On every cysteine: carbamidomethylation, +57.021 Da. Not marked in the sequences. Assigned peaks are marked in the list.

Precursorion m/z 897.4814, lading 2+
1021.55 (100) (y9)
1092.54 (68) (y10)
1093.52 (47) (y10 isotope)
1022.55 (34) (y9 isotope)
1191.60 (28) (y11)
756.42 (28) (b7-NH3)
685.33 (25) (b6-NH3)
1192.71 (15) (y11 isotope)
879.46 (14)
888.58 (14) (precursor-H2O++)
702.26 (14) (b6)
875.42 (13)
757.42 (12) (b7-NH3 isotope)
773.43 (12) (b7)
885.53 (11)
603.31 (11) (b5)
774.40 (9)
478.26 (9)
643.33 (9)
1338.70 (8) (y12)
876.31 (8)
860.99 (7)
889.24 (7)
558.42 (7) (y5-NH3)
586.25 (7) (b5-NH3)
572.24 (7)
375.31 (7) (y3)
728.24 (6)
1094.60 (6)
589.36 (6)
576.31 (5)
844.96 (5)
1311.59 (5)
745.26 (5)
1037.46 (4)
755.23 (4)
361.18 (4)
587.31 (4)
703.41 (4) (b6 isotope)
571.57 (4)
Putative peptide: ILDNFVAPYDATVVEK
ID confidence: good
Bonds covered: 5 of 15
Precursor neutral mass: 1792.948 Da

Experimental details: Sample conditions: organism: Azotobacter chroococcum; strain: NCIMB 8003; material: cells. Peptides were generated by digestion with trypsin. Spectra were recorded on Orbitrap Fusion using CID fragmentation. Fragment m/z values are accurate only to about 0.5.